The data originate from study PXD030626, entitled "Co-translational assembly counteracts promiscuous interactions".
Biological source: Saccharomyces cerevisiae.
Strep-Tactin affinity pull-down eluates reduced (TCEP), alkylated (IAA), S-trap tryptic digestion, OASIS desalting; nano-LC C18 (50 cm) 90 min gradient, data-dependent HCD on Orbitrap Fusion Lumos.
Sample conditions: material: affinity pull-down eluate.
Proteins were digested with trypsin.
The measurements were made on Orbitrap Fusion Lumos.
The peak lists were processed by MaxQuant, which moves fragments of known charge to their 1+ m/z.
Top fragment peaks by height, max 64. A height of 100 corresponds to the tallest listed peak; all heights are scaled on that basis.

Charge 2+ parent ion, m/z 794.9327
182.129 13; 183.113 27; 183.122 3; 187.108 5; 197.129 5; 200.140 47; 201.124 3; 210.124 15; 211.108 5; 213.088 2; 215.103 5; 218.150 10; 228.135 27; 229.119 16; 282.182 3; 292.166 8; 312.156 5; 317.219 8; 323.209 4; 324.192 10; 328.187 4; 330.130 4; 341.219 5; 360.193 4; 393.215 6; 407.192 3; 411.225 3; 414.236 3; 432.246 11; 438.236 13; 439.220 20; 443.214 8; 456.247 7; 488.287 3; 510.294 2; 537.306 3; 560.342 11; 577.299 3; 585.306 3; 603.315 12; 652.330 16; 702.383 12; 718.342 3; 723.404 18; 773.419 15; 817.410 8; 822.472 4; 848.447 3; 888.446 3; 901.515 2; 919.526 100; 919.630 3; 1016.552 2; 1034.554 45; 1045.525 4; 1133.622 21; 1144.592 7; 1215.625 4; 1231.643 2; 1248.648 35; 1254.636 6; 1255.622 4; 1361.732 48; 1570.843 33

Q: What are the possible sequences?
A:
* QVLDVDPVYKDVAK	99%

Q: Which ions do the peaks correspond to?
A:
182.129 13 [none]; 183.113 27 [none]; 183.122 3 [none]; 187.108 5 [int DV-CO]; 197.129 5 [int PV]; 200.140 47 [a2]; 201.124 3 [y2-NH3]; 210.124 15 [b2-H2O]; 211.108 5 [b2-NH3]; 213.088 2 [int DP]; 215.103 5 [int DV]; 218.150 10 [y2]; 228.135 27 [b2]; 229.119 16 [int LD]; 282.182 3 [none]; 292.166 8 [int YK]; 312.156 5 [int VDP]; 317.219 8 [y3]; 323.209 4 [b3-H2O]; 324.192 10 [b3-NH3]; 328.187 4 [int VLD]; 330.130 4 [int DVD]; 341.219 5 [b3]; 360.193 4 [int PVY]; 393.215 6 [none]; 407.192 3 [int YKD]; 411.225 3 [int VDPV]; 414.236 3 [y4-H2O]; 432.246 11 [y4]; 438.236 13 [b4-H2O]; 439.220 20 [b4-NH3]; 443.214 8 [int LDVD]; 456.247 7 [b4]; 488.287 3 [int PVYK]; 510.294 2 [none]; 537.306 3 [b5-H2O]; 560.342 11 [y5]; 577.299 3 [none]; 585.306 3 [none]; 603.315 12 [int PVYKD]; 652.330 16 [b6-H2O]; 702.383 12 [int PVYKDV]; 718.342 3 [none]; 723.404 18 [y6]; 773.419 15 [none]; 817.410 8 [none]; 822.472 4 [y7]; 848.447 3 [b8-H2O]; 888.446 3 [none]; 901.515 2 [y8-H2O]; 919.526 100 [y8]; 919.630 3 [none]; 1016.552 2 [y9-H2O]; 1034.554 45 [y9]; 1045.525 4 [none]; 1133.622 21 [y10]; 1144.592 7 [none]; 1215.625 4 [none]; 1231.643 2 [none]; 1248.648 35 [y11]; 1254.636 6 [b11-H2O]; 1255.622 4 [b11-NH3]; 1361.732 48 [y12]; 1570.843 33 [none]

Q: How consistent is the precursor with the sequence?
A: Compared with the calculated m/z (794.9327), the error amounts to 0.0 ppm.

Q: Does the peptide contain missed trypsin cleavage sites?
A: 1; cleavage was missed after K10.